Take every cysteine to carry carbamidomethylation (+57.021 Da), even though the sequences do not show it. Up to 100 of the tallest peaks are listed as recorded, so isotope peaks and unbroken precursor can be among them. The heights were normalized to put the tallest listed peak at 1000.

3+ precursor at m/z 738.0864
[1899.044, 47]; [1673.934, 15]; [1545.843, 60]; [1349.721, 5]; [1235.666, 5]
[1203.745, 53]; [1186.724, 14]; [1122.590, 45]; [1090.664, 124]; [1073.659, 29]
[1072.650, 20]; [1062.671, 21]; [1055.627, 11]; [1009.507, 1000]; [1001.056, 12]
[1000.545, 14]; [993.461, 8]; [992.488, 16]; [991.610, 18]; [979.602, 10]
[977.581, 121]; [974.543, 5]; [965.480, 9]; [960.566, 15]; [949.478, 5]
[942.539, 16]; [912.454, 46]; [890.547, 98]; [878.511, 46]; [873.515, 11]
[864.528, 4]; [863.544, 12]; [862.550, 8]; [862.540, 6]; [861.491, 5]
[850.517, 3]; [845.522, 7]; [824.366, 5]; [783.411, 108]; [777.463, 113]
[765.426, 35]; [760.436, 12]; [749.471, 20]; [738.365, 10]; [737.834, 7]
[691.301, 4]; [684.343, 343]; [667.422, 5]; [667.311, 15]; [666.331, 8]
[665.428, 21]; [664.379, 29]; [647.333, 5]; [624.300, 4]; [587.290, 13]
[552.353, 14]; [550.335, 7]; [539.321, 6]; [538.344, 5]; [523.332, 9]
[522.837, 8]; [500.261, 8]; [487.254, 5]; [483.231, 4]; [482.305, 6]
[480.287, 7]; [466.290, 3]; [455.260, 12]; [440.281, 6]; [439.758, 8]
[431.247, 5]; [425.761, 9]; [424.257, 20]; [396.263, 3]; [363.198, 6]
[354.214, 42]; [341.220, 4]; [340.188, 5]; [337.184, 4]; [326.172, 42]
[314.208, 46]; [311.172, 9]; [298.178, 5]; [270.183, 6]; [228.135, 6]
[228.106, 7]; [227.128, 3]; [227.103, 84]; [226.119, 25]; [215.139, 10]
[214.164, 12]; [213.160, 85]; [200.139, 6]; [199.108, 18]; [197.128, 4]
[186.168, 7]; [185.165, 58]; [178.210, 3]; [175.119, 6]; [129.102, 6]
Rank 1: VLTPQKPVNLLPEVPSHTSR (confidence 99%)
Molecular formula: C99H166N28O29
Precursor error: -0.1 ppm
Cleavages seen: 15 of 19
Protein match: dynamin GTPase (LOC113508433, A0A7E5X4C8)
Protein positions: 622-641
Organism: Trichoplusia ni
Neutral mass: 2211.237 Da
Peak labels:
y1 +R	175.12
y3 +TS	363.20
y4 +H	500.26
y5 +S	587.29
y6 +P	684.34
y7 +V	783.41
y8 +E	912.45
y9 +P	1009.51
y10 +L	1122.59
y11 +L	1235.67
y12 +N	1349.72
y14 +PV	1545.84
y15 +K	1673.93
y17 +PQ	1899.04
y18²⁺ +T	1000.55
b2 +VL	213.16
b3 +T	314.21
b5 +PQ	539.32
b9	977.58
b10 +L	1090.66
b11 +L	1203.75
y4-NH3	483.23
y6-H2O	666.33
y6-NH3	667.31
y9-NH3	992.49
b8-H2O	845.52
b9-H2O²⁺	480.29
b10-H2O	1072.65
b11-NH3	1186.72
a2	185.17
a10	1062.67
PV internal	197.13
TP internal	199.11
NL-CO internal	200.14
LT internal	215.14
PQ internal	226.12
PE internal	227.10
NL internal	228.14
PVN internal	311.17
PEV internal	326.17
LPE internal	340.19
NLL internal	341.22
PQK internal	354.21
PVNL internal	424.26
TPQK internal	455.26
PQKPV internal	550.34
PQKPVN internal	664.38
a2 iso1	186.17
b2 iso1	214.16
PE internal iso1	228.11

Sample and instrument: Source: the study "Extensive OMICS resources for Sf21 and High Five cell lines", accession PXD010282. Organisms in this study: Spodoptera frugiperda and Trichoplusia ni. Experimental condition: strain: High Five; material: cells; extract: tryptic peptides, high pH reversed-phase prefractionated; method: MaxQuant Andromeda peak list, HCD FTMS. The digest was prepared with trypsin. Note that fragments of known charge are reported as if singly charged.